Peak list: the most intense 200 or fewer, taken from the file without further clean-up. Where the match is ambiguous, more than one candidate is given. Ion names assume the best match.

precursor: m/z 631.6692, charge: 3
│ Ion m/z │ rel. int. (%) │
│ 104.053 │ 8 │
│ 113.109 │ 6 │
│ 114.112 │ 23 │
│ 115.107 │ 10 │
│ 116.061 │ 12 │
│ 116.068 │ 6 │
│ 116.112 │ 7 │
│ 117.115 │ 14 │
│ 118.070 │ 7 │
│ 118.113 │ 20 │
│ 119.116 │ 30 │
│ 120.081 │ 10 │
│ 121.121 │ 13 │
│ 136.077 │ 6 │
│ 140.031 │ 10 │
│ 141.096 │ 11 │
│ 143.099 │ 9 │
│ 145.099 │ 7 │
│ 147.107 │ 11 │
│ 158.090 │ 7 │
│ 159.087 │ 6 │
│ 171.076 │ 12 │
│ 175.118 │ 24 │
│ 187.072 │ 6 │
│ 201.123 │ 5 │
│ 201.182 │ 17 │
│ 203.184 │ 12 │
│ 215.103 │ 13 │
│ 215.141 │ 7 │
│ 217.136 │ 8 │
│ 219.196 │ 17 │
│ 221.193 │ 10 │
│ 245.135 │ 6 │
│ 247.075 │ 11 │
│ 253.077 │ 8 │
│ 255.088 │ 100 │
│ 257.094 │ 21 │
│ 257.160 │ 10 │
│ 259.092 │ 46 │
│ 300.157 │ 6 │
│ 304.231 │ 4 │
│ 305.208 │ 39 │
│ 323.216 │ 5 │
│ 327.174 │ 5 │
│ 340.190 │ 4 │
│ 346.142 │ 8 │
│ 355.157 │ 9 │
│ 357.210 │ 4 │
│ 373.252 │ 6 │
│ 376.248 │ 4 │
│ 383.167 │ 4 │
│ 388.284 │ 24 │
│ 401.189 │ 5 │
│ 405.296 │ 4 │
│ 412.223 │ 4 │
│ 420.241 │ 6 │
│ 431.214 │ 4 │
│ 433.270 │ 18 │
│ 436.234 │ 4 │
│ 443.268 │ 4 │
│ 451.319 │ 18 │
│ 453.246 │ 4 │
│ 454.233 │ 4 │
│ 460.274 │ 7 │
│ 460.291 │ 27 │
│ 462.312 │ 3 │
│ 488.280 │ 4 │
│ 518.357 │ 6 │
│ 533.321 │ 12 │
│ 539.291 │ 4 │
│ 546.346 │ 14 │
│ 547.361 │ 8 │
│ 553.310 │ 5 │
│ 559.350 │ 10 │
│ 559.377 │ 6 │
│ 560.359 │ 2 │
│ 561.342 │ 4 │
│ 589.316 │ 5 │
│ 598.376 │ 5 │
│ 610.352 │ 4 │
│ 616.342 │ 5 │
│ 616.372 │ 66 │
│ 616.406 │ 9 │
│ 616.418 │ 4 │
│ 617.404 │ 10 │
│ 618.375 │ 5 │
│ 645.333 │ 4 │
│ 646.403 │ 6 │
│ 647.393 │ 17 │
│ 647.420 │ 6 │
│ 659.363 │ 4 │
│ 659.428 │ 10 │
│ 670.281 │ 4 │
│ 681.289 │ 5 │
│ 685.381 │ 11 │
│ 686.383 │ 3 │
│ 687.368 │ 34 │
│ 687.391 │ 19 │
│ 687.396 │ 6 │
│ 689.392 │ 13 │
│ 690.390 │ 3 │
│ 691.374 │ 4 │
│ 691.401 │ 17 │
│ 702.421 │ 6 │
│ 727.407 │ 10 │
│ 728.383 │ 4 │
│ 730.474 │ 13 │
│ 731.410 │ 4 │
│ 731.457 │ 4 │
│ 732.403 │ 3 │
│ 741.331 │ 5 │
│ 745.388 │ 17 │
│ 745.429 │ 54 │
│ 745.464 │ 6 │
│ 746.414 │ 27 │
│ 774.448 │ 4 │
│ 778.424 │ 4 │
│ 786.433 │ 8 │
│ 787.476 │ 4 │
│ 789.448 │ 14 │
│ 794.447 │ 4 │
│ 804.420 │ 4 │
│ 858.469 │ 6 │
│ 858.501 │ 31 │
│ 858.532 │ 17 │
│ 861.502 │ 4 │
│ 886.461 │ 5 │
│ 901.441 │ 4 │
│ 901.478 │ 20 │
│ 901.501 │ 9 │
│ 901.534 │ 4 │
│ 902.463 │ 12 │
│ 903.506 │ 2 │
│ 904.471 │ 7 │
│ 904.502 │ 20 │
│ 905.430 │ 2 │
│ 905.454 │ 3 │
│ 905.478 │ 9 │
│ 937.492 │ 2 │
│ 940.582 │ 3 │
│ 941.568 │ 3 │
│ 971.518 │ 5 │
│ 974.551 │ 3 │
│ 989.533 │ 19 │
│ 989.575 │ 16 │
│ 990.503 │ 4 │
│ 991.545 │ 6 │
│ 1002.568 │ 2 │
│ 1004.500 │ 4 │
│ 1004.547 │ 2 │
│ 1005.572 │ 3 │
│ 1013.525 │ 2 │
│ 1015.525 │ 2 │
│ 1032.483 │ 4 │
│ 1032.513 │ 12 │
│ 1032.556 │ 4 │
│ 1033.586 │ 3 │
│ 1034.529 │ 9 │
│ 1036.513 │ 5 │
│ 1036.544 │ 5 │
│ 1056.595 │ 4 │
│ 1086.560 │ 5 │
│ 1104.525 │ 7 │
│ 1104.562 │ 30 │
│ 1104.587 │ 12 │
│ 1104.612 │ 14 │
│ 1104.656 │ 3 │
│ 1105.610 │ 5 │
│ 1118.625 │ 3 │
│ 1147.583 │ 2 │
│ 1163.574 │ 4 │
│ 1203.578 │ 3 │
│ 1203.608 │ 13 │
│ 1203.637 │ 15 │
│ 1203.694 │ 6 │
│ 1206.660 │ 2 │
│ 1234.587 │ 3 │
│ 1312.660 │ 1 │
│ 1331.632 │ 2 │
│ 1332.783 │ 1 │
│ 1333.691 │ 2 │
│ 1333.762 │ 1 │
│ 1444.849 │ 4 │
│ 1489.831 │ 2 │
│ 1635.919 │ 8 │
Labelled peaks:
tag reporter	119.116
y1	175.118
tag reporter	114.112
tag reporter	118.113
b1	433.270
b6	989.575
tag reporter	117.115
y7	789.448
b2	546.346
b7	1104.612
tag reporter	121.121
b4	730.474
y9	1032.513
y6-17	685.381
b3	659.428
tag reporter	115.107
M immonium	104.053
tag reporter	116.112
y8	904.471
y1-17	158.090
tag reporter	113.109
y6	702.421
a2	518.357
b7 13C	1105.610
y8-18	886.461
y10	1163.574
y4	488.280
b5	861.502
y11	1234.587
y6-17 13C	686.383
Possible sequences: {"(itraq8)-QILAMQDSITALER": "90%"}
Calculated mass: 1892.0344 Da
Error: -25.7 ppm
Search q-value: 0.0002
Source protein: Delta(3,5)-Delta(2,4)-dienoyl-CoA isomerase (Ahy_A09g041696, A0A445BDI0)
Position in protein: 93-106
Taxon: Arachis hypogaea
Observed mass: 1891.986 Da
Stretches of unproven order: I9-T10, A11-E13

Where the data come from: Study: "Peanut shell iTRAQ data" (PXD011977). Sample: Arachis hypogaea. The sample: run type: fraction series; material: shell; extract: high-pH reversed-phase peptide fraction; itraq channels: mixed treatment conditions. The protease here was trypsin. Data acquired on TripleTOF 5600.